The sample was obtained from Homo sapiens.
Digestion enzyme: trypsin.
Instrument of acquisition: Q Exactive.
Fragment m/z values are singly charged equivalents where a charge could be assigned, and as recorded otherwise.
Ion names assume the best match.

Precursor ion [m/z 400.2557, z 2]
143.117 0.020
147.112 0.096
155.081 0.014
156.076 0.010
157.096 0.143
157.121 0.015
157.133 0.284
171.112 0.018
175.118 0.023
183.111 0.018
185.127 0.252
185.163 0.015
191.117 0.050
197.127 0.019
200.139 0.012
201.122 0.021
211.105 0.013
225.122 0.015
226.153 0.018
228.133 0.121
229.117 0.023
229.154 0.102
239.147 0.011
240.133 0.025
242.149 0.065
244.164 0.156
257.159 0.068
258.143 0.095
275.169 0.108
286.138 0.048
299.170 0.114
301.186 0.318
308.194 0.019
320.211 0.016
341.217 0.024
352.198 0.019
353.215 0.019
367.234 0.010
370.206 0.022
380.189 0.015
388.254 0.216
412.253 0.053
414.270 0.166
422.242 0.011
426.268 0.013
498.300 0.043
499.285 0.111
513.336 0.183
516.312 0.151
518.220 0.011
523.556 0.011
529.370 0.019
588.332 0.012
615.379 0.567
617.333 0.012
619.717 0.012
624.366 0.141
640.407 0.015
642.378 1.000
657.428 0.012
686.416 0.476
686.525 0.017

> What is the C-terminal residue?
Residue: lysine (K).

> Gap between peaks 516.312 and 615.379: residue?
Between the peaks lies a gap of 99.067, matching valine (V), for which the residue mass is 99.068.

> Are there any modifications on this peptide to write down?
No.

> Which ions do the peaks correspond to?
147.112: y1+, 275.169: y2+, 388.254: y3+, 516.312: y4+, 615.379: y5+, 308.194: y5++, 686.416: y6+, 185.127: b2+, 412.253: b4+, 257.159: y2-H2O+, 258.143: y2-NH3+, 498.300: y4-H2O+, 499.285: y4-NH3+, 157.133: a2+, 143.117: AV-CO internal, 171.112: AV internal, 200.139: VQ-CO internal, 228.133: VQ internal, 242.149: QI internal, 299.170: AVQ internal, 341.217: VQI internal, 370.206: QIQ internal

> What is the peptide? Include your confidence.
{"LAVQIQK": 0.99}

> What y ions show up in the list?
y1, y2, y3, y4, y5 and y6.

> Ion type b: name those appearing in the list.
b2 and b4.

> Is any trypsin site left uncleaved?
Zero missed sites.